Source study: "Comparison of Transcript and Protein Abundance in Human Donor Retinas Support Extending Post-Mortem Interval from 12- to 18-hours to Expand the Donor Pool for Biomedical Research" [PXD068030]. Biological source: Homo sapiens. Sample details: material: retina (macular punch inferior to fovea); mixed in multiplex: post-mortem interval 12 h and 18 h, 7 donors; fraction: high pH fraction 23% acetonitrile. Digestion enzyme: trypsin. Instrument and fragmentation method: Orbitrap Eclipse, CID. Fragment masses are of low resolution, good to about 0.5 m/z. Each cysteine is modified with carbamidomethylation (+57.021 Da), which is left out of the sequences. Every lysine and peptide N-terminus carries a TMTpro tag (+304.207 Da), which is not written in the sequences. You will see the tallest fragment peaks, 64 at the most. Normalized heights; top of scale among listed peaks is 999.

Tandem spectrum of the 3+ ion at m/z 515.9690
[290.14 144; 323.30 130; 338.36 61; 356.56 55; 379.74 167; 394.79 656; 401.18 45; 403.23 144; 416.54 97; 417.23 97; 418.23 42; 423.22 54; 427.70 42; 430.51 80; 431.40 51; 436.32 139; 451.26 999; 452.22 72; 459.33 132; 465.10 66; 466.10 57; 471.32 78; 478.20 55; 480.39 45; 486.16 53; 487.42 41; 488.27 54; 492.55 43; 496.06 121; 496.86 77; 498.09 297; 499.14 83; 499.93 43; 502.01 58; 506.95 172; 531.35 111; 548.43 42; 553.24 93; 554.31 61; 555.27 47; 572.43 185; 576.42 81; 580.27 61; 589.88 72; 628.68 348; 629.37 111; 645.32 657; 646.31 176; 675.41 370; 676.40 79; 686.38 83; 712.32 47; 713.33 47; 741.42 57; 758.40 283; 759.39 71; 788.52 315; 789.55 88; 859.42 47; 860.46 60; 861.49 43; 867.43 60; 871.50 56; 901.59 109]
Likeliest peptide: AAEVLINQLDR
Reliability: 0.99
Formula: C61[13C]7H117N17[15N]2O21 | Theoretical neutral mass: 1544.8847 Da | Precursor error: +0.3 ppm | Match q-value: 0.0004 | Protein: Cytoplasmic dynein 2 heavy chain 1 (DYNC2H1, Q8NCM8) | Residues: 3171-3181 | Residues the ladder does not order: A1-E3
Peak assignments: 290.14 is y2; 323.30 is y5^2; 379.74 is y6^2; 394.79 is b5^2; 403.23 is y3; 436.32 is y7^2; 451.26 is b6^2; 531.35 is y4; 548.43 is a3; 572.43 is b8^2; 576.42 is b3; 628.68 is b9^2; 645.32 is y5; 646.31 is y5 isotope; 675.41 is b4; 676.40 is b4 isotope; 686.38 is b10^2; 758.40 is y6; 759.39 is y6 isotope; 788.52 is b5; 789.55 is b5 isotope; 871.50 is y7; 901.59 is b6